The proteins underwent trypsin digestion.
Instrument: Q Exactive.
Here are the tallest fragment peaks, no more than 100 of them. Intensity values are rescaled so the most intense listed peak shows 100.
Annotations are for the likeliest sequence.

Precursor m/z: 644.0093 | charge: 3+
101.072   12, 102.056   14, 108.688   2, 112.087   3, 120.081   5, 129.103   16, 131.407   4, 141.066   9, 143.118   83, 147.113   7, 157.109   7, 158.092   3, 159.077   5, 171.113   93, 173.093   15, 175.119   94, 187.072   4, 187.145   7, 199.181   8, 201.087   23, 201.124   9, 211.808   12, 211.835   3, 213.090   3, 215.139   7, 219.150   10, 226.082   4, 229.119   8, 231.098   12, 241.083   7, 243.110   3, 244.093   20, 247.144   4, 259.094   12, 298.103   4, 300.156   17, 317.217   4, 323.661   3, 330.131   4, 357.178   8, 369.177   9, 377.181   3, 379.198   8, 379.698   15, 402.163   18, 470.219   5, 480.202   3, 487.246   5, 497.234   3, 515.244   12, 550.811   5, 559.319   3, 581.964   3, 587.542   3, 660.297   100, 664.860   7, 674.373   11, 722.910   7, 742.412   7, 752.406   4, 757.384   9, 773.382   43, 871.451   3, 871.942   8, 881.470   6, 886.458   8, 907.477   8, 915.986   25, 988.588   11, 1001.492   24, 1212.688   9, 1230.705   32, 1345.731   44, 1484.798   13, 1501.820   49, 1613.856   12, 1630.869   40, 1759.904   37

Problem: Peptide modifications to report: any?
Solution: No, none.

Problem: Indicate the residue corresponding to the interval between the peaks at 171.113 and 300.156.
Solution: A difference of 129.043 is observed; it matches glutamate (E), residue mass 129.043.

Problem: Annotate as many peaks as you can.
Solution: 175.119 = y1 +R, 988.588 = y8, 559.319 = y9++ +E, 1230.705 = y10 +L, 1345.731 = y11 +D, 722.910 = y12++ +V, 1501.820 = y13 +G, 1630.869 = y14 +E, 1759.904 = y15 +E, 915.986 = y16++ +A, 171.113 = b2 +VA, 300.156 = b3 +E, 157.109 = y1-H2O, 158.092 = y1-NH3, 550.811 = y9-NH3++, 1212.688 = y10-H2O, 664.860 = y11-NH3++, 1484.798 = y13-NH3, 742.412 = y13-H2O++, 1613.856 = y14-NH3, 871.451 = y15-H2O++, 871.942 = y15-NH3++, 907.477 = y16-NH3++, 143.118 = a2, 159.077 = int. EG-CO, 173.093 = int. AE-CO, 187.072 = int. EG, 201.087 = int. AE, 201.124 = int. DL-CO, 229.119 = int. DL, 231.098 = int. EE-CO, 241.083 = int. EE-H2O, 259.094 = int. EE, 330.131 = int. AEE, 102.056 = E immonium, 112.087 = R-NH3 immonium

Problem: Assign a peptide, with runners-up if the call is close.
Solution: VAEEGVDLEYGARPLRR
Estimated confidence: confident
Other candidates: none

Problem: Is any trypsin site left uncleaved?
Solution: Total missed: 1 (after R16).